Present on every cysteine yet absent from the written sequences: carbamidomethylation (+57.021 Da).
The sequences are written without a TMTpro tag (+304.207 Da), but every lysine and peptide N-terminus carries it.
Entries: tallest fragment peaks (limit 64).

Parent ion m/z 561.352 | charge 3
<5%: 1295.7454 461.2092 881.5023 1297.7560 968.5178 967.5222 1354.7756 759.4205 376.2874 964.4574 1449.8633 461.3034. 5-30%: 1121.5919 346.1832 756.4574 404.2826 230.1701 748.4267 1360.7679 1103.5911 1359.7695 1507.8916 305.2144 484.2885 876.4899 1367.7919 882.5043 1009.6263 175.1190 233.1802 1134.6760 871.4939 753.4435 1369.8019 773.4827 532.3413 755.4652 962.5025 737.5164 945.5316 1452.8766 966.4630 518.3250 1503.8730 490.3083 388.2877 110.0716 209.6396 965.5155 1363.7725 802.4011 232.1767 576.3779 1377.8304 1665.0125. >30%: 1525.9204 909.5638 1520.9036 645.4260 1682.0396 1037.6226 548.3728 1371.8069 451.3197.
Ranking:
#1 KGDQPPK	99%
Modified residues: only the fixed ones
Elemental formula: C57[13C]21H131N13[15N]6O20
Bond coverage: 5 of 6
Source protein: Myeloid leukemia factor 1 isoform X1 (MLF1, A0A9F2WCG7)
Protein positions: 162-168
Organism: Python bivittatus
Neutral mass: 1681.034 Da
Order taken from the database: G2-D3
Assigned peaks:
| m/z | ion |
|---|---|
| 451.32 | y1 |
| 548.37 | y2 |
| 645.43 | y3 |
| 773.48 | y4 |
| 945.53 | y6 |
| 737.52 | b1 |
| 909.56 | b3 |
| 1037.62 | b4 |
| 1134.68 | b5 |
| 756.46 | y4-NH3 |
| 1009.63 | a4 |
| 1682.04 | precursor |
| 305.21 | cleaved tag |

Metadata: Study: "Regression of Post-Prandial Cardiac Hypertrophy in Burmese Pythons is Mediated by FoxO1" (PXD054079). Organism: Python bivittatus. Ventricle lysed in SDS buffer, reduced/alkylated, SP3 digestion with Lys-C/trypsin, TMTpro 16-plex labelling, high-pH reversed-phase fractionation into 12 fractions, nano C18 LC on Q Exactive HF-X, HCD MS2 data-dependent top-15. Sample conditions: material: heart ventricle tissue; mixed: pooled feeding timepoints (TMT multiplex). Protease used: trypsin. MS used: Q Exactive HF-X. Fragment peaks have been charge-reduced to 1+ wherever their charge could be determined.